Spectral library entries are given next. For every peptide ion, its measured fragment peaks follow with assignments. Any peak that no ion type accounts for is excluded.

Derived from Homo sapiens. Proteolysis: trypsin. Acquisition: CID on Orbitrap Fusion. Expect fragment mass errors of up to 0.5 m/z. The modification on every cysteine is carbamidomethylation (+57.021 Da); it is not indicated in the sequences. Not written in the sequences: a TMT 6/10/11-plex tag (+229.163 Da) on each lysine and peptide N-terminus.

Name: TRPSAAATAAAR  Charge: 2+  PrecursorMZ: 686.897
1198.76[0.698] "b11"
1127.57[0.328] "b10"
1110.57[0.128] "b10-17"
1056.56[0.111] "b9"
887.43[0.354] "y10 M+1"
886.52[1.000] "y10"
867.44[0.159] "b7-17"
654.22[0.182] "b4-17"
614.26[0.113] "y7-17"
564.47[0.590] "b10^2"
529.05[0.534] "b9^2"
487.25[0.370] "b2"
ID confidence: highly likely

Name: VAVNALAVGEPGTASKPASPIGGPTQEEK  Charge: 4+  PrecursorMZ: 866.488
1540.93[0.075] "y13 M+1"
1539.82[0.077] "y13"
1195.44[0.075] "b21^2"
1155.86[1.000] "y19^2"
1154.73[0.194] "b10 M+1"
1153.67[0.274] "b10"
1146.85[0.094] "y19-18^2"
1090.57[0.158] "b19^2"
1078.80[0.058] "y17^2"
1074.58[0.057] "y8"
1028.27[0.155] "y16^2"
1024.71[0.058] "b9"
992.82[0.313] "y15^2"
967.61[0.098] "b8"
962.88[0.298] "b16^2"
833.10[0.137] "y21^3"
798.49[0.085] "b6 M+1"
797.59[0.205] "b6"
770.81[0.958] "y19^3 or y13^2"
731.70[0.202] "b14-18^2"
704.96[0.068] "b13^2"
685.42[0.073] "b5 M+1"
684.42[0.144] "b5"
643.00[0.089] "y10^2"
613.38[0.065] "b4"
577.43[0.078] "b10^2"
513.01[0.155] "b9^2"
484.49[0.297] "b8^2"
399.43[0.157] "b6^2"
376.24[0.099] "y1"
ID confidence: almost certain

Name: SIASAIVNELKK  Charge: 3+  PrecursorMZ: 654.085
1114.67[0.202] "b9"
1089.72[0.247] "y5"
871.56[0.314] "b7"
846.64[0.273] "y3"
822.76[0.334] "y11^2"
793.27[0.495] "b11^2"
773.59[0.145] "b6 M+1"
772.52[0.544] "b6"
765.98[0.715] "y10^2"
733.46[0.406] "y2"
730.65[0.457] "y9^2"
687.07[0.192] "y8^2"
660.40[0.131] "b5 M+1"
659.42[0.331] "b5"
648.36[1.000] "parent-18^3"
595.07[0.451] "y6^2"
588.34[0.215] "b4"
545.50[0.578] "y5^2"
501.37[0.322] "b3"
488.49[0.379] "y4^2"
473.40[0.258] "a3"
430.26[0.248] "b2"
423.92[0.692] "y3^2"
402.37[0.188] "a2"
377.21[0.158] "y1 M+1"
376.23[0.834] "y1"
317.17[0.389] "b1"
ID confidence: almost certain

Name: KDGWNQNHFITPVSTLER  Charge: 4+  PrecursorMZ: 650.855
1162.62[0.134] "y10"
1016.54[0.154] "y9 M+1"
1015.60[0.357] "y9"
950.25[0.112] "y16^2"
903.56[0.206] "y8 M+1"
902.59[0.394] "y8"
900.69[0.130] "b11^2"
891.64[0.134] "b11-18^2"
850.12[0.071] "b10^2"
809.71[0.081] "b17^3"
802.39[0.218] "y7 M+1"
801.48[0.577] "y7"
719.80[0.308] "b8^2"
704.55[0.062] "y6"
633.23[0.123] "b12^3"
605.33[0.102] "y5"
600.73[0.326] "b11^3"
587.47[0.057] "b1"
567.21[0.581] "b10^3"
529.53[1.000] "b9^3"
401.51[0.196] "y7^2"
351.93[0.106] "b2^2"
ID confidence: almost certain